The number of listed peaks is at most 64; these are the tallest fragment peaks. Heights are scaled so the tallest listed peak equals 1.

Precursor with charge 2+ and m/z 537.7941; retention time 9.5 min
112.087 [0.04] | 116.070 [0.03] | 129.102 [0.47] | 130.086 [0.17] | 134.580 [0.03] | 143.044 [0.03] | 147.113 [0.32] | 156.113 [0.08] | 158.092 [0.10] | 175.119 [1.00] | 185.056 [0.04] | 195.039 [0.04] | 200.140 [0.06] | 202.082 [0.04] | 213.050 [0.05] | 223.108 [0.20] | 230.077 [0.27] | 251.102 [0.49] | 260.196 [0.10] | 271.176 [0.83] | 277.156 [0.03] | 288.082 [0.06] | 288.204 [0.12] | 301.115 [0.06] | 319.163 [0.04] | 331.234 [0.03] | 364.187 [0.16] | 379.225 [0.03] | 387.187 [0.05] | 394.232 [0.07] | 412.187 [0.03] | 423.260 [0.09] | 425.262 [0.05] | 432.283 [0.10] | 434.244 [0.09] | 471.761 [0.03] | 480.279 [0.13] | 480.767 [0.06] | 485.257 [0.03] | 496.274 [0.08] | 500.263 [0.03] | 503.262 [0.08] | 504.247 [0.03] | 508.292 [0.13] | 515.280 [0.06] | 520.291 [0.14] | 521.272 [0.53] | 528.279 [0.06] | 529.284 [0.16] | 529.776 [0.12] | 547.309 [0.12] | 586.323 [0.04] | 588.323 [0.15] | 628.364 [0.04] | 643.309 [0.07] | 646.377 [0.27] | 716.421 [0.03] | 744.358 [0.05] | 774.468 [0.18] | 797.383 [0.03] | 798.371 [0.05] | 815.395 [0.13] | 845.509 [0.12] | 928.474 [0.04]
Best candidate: DNAKVDTAIK - 0.99
PTMs: none
Chemical formula: C45H79N13O17
Precursor mass error: +1.8 ppm
Intensity explained: 39%
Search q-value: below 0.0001
From protein: Tetratricopeptide TPR_2 repeat protein (Amuc_0544, B2UP12)
Residues: 877-886
Protein's organism: Akkermansia muciniphila
Observed mass: 1073.574 Da
Stretches of unproven order: none
Matched peaks:
- 129.102: y1-18
- 130.086: y1-17
- 147.113: y1
- 202.082: a2
- 213.050: b2-17
- 230.077: b2
- 260.196: y2
- 301.115: b3
- 331.234: y3
- 379.225: y7-17^2
- 387.187: int(VDTA)
- 412.187: b4-17
- 423.260: y8^2
- 432.283: y4
- 471.761: y9-17^2
- 480.279: y9^2
- 528.279: b5
- 529.284: precursor-17^2
- 547.309: y5
- 628.364: y6-18
- 643.309: b6
- 646.377: y6
- 744.358: b7
- 774.468: y7
- 797.383: b8-18
- 798.371: b8-17
- 815.395: b8
- 845.509: y8
- 928.474: b9

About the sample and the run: Source organism: Akkermansia muciniphila ATCC BAA-835. Sample conditions: strain: MucT (ATCC BAA-835); material: cells; medium: basal medium; treatment: vehicle control; time: 12 h. The digestion used trypsin. Precursors were fragmented using HCD; instrument: Orbitrap Exploris 480.